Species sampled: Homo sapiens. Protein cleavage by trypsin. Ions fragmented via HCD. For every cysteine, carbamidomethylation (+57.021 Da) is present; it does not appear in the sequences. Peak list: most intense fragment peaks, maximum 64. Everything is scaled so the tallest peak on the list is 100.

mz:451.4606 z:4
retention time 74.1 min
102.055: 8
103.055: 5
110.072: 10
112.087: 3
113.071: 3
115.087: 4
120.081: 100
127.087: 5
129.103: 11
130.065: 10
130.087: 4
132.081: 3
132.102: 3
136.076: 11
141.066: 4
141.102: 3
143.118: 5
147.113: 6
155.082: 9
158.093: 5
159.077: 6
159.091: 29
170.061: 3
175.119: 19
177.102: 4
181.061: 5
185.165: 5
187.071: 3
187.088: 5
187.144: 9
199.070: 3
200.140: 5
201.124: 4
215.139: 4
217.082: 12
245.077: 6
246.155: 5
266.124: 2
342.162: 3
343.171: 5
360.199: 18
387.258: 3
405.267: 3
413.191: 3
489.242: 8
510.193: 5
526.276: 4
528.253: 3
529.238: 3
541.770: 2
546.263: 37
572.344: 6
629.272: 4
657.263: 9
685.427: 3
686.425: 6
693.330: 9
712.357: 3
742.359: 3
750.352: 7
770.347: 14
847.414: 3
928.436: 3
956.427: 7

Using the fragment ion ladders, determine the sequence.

Precursor m/z 451.4606 at 4+ works out to 1801.813 Da neutral mass.

Reading the y ions from the C-terminus, with water plus a proton (19.018) as the start:
y1 175.119: +156.101 = R
y2 246.155: +71.036 = A
y3 360.199: +114.044 = N
y4 489.242: +129.043 = E
y5 546.263: +57.021 = G
y6 693.330: +147.067 = F
y7 750.352: +57.022 = G
y8 847.414: +97.062 = P
Delta (MH+ - last y): 955.41 = a stretch of undetermined residues

b series, read from the N-terminus, starting from a proton (1.007):
b2 245.077: +244.070 = tentatively D + E, or M(+15.99) + P, order unknown
b? 510.193: +265.116 = tentatively H + Q, order unknown
b? 657.263: +147.070 = F
b? 770.347: +113.084 = L/I
b? 956.427: +186.080 = W

Combined: [244.070][265.116]FLWPGFGENAR. These steps give only the mass of each gap. L is written for L/I.

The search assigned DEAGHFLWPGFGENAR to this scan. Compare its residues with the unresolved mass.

DE accounts for the 244.070 gap (calc. 244.070).
AGH accounts for the 265.116 gap (calc. 265.117).
Calculated mass 1801.817 Da; observed 1801.813 Da.

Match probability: 99%
Matched peaks:
102.055 → imm(E)
110.072 → imm(H)
112.087 → imm(R-NH3)
120.081 → imm(F)
127.087 → internal PG-CO
155.082 → internal PG
158.093 → y1-NH3
159.077 → internal GE-CO
159.091 → imm(W)
175.119 → y1
187.071 → internal GE
217.082 → a2
245.077 → b2
246.155 → y2
266.124 → internal AGH
343.171 → y3-NH3
360.199 → y3
413.191 → internal AGHF
489.242 → y4
510.193 → b5
528.253 → y5-H2O
529.238 → y5-NH3
546.263 → y5
629.272 → a6
657.263 → b6
693.330 → y6
750.352 → y7
770.347 → b7
847.414 → y8
928.436 → a8
956.427 → b8